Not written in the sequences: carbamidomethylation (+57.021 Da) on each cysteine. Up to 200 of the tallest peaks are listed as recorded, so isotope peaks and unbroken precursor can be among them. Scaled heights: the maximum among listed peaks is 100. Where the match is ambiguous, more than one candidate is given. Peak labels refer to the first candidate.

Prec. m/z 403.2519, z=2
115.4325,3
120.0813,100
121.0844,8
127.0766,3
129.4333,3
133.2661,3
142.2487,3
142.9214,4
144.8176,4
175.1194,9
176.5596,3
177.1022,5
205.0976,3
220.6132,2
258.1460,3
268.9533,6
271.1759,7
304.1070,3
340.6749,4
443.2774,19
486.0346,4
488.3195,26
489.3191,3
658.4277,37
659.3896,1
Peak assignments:
y1	175.1194
y4	488.3195
y6	658.4277
b2	205.0976
y2-NH3	271.1759
a2	177.1022
GLS internal	258.1460
Imm-F	120.0813
Imm-F+i	121.0844
y4+i	489.3191
Best hit: FGLSIIR
Estimated probability: 90%
Next best: none
Molecular formula: C38H64N10O9
Precursor error: +4.3 ppm
Matched intensity: 76%
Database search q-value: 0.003

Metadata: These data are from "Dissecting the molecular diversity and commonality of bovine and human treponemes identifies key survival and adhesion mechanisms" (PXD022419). Experimental condition: material: cell pellet. Digestion was done with trypsin. Which instrument? Q Exactive.